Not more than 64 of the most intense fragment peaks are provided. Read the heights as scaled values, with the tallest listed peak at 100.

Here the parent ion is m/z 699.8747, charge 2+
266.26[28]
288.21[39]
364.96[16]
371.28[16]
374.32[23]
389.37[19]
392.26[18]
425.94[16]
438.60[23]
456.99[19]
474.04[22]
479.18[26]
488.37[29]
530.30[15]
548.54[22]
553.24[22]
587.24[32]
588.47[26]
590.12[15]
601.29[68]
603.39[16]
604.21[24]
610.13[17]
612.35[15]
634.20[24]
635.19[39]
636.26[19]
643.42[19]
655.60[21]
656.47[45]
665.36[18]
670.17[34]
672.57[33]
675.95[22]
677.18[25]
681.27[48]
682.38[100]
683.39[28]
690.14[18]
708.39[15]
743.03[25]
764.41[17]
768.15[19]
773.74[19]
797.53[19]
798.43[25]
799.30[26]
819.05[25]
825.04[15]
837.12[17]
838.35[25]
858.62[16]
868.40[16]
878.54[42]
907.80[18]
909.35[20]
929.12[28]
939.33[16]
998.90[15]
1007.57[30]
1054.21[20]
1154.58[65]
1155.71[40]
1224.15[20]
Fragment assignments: 288.21 y2 | 488.37 y4 | 601.29 y5 | 764.41 y6 | 878.54 y7 | 1007.57 y8 | 1154.58 y9 | 392.26 b3 | 635.19 b5 | 798.43 b6 | 636.26 b5 isotope | 1155.71 y9 isotope
Possible peptides: {"PFFENYISILR": "secure, 99%"}
Error: +0.4 ppm; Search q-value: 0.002; Taxon: Mus musculus; Termini: one end was not made by the enzyme; Order not fixed by the main ion series: P1-F2, S8-I9, L10-R11

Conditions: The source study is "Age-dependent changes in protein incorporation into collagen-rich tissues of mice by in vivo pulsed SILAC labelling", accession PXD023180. Source organism: Mus musculus. The sample: treatment: pulsed SILAC heavy lysine diet. For digestion, trypsin was used. Tandem mass spectra were obtained by CID. Fragment m/z values are accurate only to about 0.5.